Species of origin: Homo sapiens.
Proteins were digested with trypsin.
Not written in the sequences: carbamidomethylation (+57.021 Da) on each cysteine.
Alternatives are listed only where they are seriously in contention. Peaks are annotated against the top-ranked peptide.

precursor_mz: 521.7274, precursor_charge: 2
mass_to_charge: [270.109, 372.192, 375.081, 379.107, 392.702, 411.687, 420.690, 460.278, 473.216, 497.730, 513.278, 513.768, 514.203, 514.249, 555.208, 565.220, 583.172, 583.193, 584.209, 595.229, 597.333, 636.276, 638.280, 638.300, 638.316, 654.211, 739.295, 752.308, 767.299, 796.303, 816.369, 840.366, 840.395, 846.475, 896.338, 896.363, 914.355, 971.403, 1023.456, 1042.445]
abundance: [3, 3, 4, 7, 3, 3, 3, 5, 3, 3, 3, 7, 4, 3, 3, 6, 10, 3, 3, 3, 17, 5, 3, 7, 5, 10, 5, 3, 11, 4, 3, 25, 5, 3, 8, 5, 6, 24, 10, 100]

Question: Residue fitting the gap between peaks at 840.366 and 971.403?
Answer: The spacing of 131.037 matches methionine (M), whose residue mass is 131.040.

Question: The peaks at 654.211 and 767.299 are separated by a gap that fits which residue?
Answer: The match is leucine or isoleucine (L/I): gap 113.088, residue mass 113.084.

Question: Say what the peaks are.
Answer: 411.687 y6-H2O++, 420.690 y6++, 460.278 y4, 565.220 Y(+79.97)HAL internal, 583.172 b4, 597.333 y5, 654.211 b5, 739.295 a6, 767.299 b6, 840.366 y6, 896.338 b7, 971.403 y7, 1042.445 precursor

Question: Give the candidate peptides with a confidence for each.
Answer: AMY(+79.97)HALEK (confidence 0.99)

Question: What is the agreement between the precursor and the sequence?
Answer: m/z (calc) = 521.7250; error = +4.6 ppm.

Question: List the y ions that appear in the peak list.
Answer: y4, y5, y6 and y7.

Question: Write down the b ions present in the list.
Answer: b4, b5, b6 and b7.

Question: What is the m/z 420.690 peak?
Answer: At m/z 420.690 the ion is y6++, which denotes the last 6 residues (YHALEK), charge 2+.